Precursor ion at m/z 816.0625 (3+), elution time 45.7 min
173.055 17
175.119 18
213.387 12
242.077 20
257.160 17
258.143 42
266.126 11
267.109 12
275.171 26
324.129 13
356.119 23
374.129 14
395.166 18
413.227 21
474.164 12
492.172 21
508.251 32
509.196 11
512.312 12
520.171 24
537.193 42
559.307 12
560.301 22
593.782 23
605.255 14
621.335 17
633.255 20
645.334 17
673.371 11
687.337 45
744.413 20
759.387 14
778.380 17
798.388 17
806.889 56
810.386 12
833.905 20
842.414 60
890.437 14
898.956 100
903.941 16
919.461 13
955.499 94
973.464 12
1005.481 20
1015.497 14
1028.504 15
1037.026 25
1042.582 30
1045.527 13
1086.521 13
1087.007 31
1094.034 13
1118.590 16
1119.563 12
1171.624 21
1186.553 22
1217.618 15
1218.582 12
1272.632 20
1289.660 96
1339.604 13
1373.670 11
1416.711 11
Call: DGSNYIIAGHEPFSANNRLDQK
ID confidence: 99%
Lower-ranked matches: none close
Share of listed intensity explained: 61% | Bonds covered: 11 of 21 | Neutral mass: 2445.166 Da | Residues the ladder does not order: D1-G2, H10-E11, P12-F13, S14-D20, Q21-K22
Assigned peaks: b2 at 173.06, b3-18 at 242.08, y2-18 at 257.16, y2-17 at 258.14, int. AGH at 266.13, int. HE at 267.11, y2 at 275.17, int. GHE at 324.13, b4-18 at 356.12, b4 at 374.13, int. AGHE at 395.17, a5 at 509.20, b5-17 at 520.17, b5 at 537.19, b6-17 at 633.26, y11^2 at 645.33, y13^2 at 778.38, y14-17^2 at 798.39, y14^2 at 806.89, p-17^3 at 810.39, y15-17^2 at 833.91, y15^2 at 842.41, y16-17^2 at 890.44, y16^2 at 898.96, y17^2 at 955.50, y9-17 at 1028.50, y18^2 at 1037.03, y9 at 1045.53, b20^2 at 1086.52, y19^2 at 1094.03, y11-17 at 1272.63, y11 at 1289.66

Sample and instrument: The biological material was derived from Maribacter sp. MAR_2009_72. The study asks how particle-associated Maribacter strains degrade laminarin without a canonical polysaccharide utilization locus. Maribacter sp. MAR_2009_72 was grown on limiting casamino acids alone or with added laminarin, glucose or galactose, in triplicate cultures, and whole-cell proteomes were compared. Experimental condition: strain: MAR_2009_72 (DSM 29384); material: cells; medium: HaHa_100V with 0.3 g/L casamino acids; treatment: galactose; dose: 2 g/L; time: harvest at OD600 0.25. Proteolysis: trypsin. Run on Q Exactive HF, fragmented with HCD.